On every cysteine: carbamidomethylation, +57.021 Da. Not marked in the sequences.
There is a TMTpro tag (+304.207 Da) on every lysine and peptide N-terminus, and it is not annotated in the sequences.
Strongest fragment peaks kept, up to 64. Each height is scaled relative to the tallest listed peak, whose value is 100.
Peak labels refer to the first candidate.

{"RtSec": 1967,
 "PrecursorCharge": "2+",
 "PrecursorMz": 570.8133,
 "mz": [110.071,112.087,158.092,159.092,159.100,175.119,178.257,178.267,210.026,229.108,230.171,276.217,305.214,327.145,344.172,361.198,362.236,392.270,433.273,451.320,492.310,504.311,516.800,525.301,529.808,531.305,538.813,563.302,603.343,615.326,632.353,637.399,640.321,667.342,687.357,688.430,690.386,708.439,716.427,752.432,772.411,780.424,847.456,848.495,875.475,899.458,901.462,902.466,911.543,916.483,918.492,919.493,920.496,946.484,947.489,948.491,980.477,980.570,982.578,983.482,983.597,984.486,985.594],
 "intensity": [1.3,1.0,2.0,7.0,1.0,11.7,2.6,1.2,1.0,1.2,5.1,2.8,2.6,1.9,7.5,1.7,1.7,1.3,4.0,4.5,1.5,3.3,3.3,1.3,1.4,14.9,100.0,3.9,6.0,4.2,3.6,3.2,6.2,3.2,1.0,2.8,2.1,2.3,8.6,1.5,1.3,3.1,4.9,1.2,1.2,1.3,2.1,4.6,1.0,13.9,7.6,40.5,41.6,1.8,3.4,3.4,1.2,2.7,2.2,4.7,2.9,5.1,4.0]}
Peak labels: 538.813 is prec-CH4SO++, 531.305 is y4, 175.119 is y1, 716.427 is b5-CH4SO, 344.172 is y2-NH3, 159.092 is imm. W, 603.343 is b4-CH4SO, 615.326 is y5-NH3, 632.353 is y5, 948.491 is b6-H2O, 667.342 is b4, 780.424 is b5, 305.214 is intact tag, 158.092 is y1-NH3, 362.236 is b1, 361.198 is y2, 752.432 is a5, 112.087 is imm. R-NH3
Best hit: GM(ox)TGIWR
Probability: 99%
Mods: oxidation on M2 | Mass error: +3.4 ppm | Protein: Chloride intracellular channel protein 4 (Clic4, Q9QYB1) | Taxon: Mus musculus | Neutral mass: 1139.612 Da | Residues whose order the peaks leave open: none

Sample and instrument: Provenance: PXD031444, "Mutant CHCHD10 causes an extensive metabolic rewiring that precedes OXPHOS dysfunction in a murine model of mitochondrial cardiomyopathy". Sample organism: Mus musculus. The sample: material: heart. Digestion protease: trypsin. These are HCD spectra acquired on Orbitrap Fusion Lumos.